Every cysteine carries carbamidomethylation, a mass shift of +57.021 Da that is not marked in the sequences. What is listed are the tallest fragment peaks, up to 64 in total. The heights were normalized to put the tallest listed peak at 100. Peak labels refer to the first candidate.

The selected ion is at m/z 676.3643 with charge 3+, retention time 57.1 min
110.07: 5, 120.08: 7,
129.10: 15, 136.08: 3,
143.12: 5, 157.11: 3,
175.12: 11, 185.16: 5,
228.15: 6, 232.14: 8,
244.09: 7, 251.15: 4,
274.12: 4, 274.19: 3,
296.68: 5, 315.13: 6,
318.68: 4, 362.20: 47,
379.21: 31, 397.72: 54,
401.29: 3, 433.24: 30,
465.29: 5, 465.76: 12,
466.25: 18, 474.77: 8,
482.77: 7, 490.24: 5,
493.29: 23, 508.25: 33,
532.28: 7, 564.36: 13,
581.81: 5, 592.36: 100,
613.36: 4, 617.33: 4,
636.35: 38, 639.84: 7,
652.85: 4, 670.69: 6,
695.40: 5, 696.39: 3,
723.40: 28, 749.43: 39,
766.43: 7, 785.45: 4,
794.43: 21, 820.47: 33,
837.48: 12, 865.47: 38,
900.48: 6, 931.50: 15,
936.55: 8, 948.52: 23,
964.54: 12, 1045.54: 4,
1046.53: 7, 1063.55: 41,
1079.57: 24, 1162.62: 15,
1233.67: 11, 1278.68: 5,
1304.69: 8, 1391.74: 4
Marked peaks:
- 120.08: Imm-F
- 157.11: y1-18
- 175.12: y1
- 228.15: b2
- 232.14: y2
- 244.09: int. DQ
- 274.12: int. MAA
- 296.68: b6^2+
- 315.13: int. DQA
- 318.68: y5^2+
- 362.20: b7^2+
- 379.21: y3
- 397.72: b8^2+
- 433.24: b9^2+
- 465.29: a5
- 465.76: y8-18^2+
- 466.25: y8-17^2+
- 474.77: y8^2+
- 482.77: b10^2+
- 490.24: y4-18
- 493.29: b5
- 508.25: y4
- 532.28: y9^2+
- 564.36: a6
- 581.81: y10^2+
- 592.36: b6
- 617.33: y11^2+
- 636.35: y5
- 639.84: b13^2+
- 652.85: y12^2+
- 670.69: p-17^3+
- 695.40: a7
- 723.40: b7
- 749.43: y6
- 766.43: a8
- 794.43: b8
- 820.47: y7
- 837.48: a9
- 865.47: b9
- 900.48: y17^2+
- 931.50: y8-17
- 936.55: a10
- 948.52: y8
- 964.54: b10
- 1045.54: y9-18
- 1046.53: y9-17
- 1063.55: y9
- 1079.57: b11
- 1162.62: y10
- 1233.67: y11
- 1304.69: y12
- 1391.74: b14
Candidate: RAPPAVMAAVDQALKEFGR (prob. 0.99)
Formula: C89H147N27O25S
Theoretical neutral mass: 2026.0782 Da
Mass error: -3.5 ppm
Intensity explained: 94%
Backbone bonds with an ion: 15 of 18
Source protein: Peroxisomal 2,4-dienoyl-CoA reductase [(3E)-enoyl-CoA-producing] (DECR2, Q9NUI1)
Organism: Homo sapiens
Precursor neutral mass: 2026.071 Da

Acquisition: The sample was sourced from Homo sapiens. The spectra were recorded with HCD fragmentation.